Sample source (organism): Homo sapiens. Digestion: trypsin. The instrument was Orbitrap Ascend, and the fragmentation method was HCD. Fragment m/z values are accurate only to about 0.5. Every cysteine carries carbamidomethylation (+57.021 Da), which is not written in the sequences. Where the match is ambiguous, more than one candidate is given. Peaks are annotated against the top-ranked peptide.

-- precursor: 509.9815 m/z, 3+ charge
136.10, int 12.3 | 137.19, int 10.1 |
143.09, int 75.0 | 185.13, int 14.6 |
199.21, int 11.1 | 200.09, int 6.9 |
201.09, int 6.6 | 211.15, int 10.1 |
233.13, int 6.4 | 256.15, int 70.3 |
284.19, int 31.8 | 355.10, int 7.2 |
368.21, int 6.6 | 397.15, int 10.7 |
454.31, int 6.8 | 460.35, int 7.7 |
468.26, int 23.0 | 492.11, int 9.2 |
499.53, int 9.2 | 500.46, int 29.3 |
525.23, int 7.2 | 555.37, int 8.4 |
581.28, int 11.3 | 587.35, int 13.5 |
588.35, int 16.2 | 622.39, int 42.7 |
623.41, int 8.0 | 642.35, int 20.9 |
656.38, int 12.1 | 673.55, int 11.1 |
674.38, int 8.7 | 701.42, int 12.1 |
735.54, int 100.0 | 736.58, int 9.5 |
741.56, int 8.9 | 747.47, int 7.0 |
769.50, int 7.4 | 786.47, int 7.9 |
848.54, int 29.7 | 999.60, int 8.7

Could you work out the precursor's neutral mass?
The calculation (m/z − 1.00728) × 3 returns 1526.923 Da.

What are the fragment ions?
* 284.19 = y2 +EK[Label:13C(6)15N(2)]
* 143.09 = y2^2+
* 454.31 = y4 +LG
* 555.37 = y5 +T
* 642.35 = y6 +S
* 741.56 = y7 +V
* 622.39 = b12^2+
* 211.15 = b2-18
* 656.38 = b6-18
* 769.50 = b7-18

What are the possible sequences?
1. EVVK[Label:13C(6)15N(2)]PLLVSTLGEK[Label:13C(6)15N(2)]: 99%

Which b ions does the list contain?
b12.

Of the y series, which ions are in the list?
y2, y4, y5, y6 and y7.

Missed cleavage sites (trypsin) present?
None present.